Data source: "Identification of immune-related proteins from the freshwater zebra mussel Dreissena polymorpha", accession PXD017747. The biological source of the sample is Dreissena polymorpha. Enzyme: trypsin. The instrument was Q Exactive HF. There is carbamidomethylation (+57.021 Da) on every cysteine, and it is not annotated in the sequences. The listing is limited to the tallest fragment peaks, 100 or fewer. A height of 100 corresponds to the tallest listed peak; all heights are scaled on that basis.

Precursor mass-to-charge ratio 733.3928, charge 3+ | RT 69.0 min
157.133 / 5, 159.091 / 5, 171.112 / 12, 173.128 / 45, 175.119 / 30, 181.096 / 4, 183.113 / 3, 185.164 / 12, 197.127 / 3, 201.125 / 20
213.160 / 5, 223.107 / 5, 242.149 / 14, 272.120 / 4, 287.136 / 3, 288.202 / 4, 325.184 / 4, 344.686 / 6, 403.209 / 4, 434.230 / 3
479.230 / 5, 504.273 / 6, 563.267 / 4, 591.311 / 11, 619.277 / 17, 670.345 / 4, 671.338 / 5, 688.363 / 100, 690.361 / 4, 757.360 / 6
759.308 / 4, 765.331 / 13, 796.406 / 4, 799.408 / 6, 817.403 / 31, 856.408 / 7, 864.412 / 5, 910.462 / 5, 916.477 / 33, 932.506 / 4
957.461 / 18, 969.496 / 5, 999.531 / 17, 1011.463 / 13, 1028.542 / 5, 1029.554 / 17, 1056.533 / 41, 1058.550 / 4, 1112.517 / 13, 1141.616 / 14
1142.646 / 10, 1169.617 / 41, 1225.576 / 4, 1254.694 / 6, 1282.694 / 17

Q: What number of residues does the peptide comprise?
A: It contains 19 residues.

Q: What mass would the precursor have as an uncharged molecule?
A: Result 2197.157 Da; calc: (m/z − 1.00728) × 3.

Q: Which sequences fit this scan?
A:
#1 TVEELNRDVILVEPSSLER (0.99)

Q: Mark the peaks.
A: 173.128 a2; 175.119 y1; 183.113 b2-H2O; 185.164 VI-CO internal; 201.125 b2; 213.160 VI internal; 287.136 y2-NH3; 344.686 y6++; 479.230 b8++; 504.273 y4; 591.311 y5; 670.345 y6-H2O; 671.338 y6-NH3; 688.363 y6; 799.408 y7-H2O; 817.403 y7; 916.477 y8; 957.461 b8; 999.531 y17++; 1028.542 a9; 1029.554 y9; 1056.533 b9; 1141.616 a10; 1142.646 y10; 1169.617 b10; 1282.694 b11

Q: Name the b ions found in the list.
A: b2, b8, b9, b10 and b11.